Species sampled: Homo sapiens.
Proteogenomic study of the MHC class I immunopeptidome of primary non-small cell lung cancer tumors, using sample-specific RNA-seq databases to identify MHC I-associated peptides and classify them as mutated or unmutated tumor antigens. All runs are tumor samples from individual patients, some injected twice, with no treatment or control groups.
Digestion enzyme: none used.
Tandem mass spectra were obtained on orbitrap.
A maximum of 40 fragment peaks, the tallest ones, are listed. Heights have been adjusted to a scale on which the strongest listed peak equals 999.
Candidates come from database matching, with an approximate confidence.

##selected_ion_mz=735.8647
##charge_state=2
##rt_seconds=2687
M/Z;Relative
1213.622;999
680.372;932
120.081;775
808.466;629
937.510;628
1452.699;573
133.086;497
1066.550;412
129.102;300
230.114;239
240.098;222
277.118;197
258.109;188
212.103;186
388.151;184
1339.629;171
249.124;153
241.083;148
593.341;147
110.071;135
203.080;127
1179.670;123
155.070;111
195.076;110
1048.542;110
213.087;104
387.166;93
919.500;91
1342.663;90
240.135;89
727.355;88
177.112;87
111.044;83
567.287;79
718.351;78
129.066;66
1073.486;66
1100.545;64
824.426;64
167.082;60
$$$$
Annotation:
* 120.081 = F immonium
* 230.114 = a2+
* 240.098 = b2-H2O+
* 241.083 = b2-NH3+
* 249.124 = int TF
* 258.109 = b2+
* 277.118 = int EF
* 387.166 = b3-H2O+
* 388.151 = b3-NH3+
* 593.341 = y5+
* 680.372 = y6+
* 727.355 = parent-NH3++
* 808.466 = y7+
* 919.500 = y8-H2O+
* 937.510 = y8+
* 1048.542 = y9-H2O+
* 1066.550 = y9+
* 1213.622 = y10+
* 1339.629 = b11+
* 1342.663 = y11+
Match: QEFEEKSGRTFL
How sure: 0.99
Other candidates: none close
Elemental formula: C65H99N17O22
Theoretical neutral mass: 1469.7151 Da
Error: -0.1 ppm
Bond coverage: 8 of 11
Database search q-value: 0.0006
Protein match: RNA polymerase II subunit A C-terminal domain phosphatase SSU72 (SSU72, Q9NP77)
Location: 177-188
Order not shown by the fragments: G8-F11